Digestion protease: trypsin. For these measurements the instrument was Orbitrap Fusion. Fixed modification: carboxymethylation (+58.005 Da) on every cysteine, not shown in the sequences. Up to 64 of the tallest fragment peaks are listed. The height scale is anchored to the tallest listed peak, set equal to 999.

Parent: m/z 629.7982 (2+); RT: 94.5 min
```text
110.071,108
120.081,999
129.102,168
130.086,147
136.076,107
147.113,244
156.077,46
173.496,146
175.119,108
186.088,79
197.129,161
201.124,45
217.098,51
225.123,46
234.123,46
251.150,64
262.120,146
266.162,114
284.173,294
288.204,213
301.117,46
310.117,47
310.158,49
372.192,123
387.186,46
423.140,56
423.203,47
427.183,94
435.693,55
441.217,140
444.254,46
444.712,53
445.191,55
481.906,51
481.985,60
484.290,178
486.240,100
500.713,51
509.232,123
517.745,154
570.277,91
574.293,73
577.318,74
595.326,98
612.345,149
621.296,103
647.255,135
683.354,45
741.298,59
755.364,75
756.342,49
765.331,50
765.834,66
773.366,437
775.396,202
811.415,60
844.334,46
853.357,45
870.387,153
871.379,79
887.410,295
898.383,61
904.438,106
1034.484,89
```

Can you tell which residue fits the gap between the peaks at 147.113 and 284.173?
The gap comes to 137.060. The residue that fits is histidine (H), residue mass 137.059.

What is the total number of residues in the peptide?
Number of residues: 10.

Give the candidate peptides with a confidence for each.
(pyro)-QLFNCQSLHK [confident]

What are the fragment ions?
110.071 immonium H
120.081 immonium F
129.102 y1-H2O
130.086 y1-NH3
147.113 y1
197.129 a2
201.124 int SL
225.123 b2
234.123 int FN-CO
251.150 int LH
262.120 int FN
266.162 y2-H2O
284.173 y2
372.192 b3
387.186 y6^2
435.693 y7-NH3^2
484.290 y4
486.240 b4
509.232 y8-NH3^2
517.745 y8^2
574.293 y9^2
595.326 y5-NH3
612.345 y5
621.296 parent-NH3^2
647.255 b5
755.364 y6-H2O
756.342 y6-NH3
773.366 y6
844.334 b7-H2O
870.387 y7-NH3
887.410 y7
1034.484 y8

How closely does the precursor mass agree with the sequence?
Calculation gives m/z 629.7979, hence an error of +0.5 ppm.

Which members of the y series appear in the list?
y1, y2, y4, y5, y6, y7, y8 and y9.